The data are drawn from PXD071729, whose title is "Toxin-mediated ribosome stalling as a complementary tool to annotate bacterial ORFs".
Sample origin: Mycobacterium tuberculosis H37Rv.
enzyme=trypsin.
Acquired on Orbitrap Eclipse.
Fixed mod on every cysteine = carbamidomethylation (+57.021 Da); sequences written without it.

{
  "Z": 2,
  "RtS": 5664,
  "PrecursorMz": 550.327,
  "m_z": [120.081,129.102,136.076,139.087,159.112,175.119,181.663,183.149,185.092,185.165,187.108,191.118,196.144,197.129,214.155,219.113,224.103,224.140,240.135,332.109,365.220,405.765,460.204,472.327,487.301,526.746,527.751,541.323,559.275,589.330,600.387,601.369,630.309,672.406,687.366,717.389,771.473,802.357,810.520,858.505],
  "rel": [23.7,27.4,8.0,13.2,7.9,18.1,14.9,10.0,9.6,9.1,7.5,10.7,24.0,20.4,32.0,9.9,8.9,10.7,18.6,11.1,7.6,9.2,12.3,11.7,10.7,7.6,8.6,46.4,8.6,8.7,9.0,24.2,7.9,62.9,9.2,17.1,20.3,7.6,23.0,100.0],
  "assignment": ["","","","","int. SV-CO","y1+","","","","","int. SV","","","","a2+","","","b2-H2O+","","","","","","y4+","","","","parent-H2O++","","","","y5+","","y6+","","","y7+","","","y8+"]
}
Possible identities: {"QISVAELLAR": "99%"}
Mods: none
Formula: C48H86N14O15
Monoisotopic mass: 1098.6397 Da
Share of listed intensity explained: 48%
Cleavages seen: 6 of 9
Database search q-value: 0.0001
Protein match: Uncharacterized protein Rv0497 (Rv0497, P9WKU3)
Species: Mycobacterium tuberculosis
Observed mass: 1098.639 Da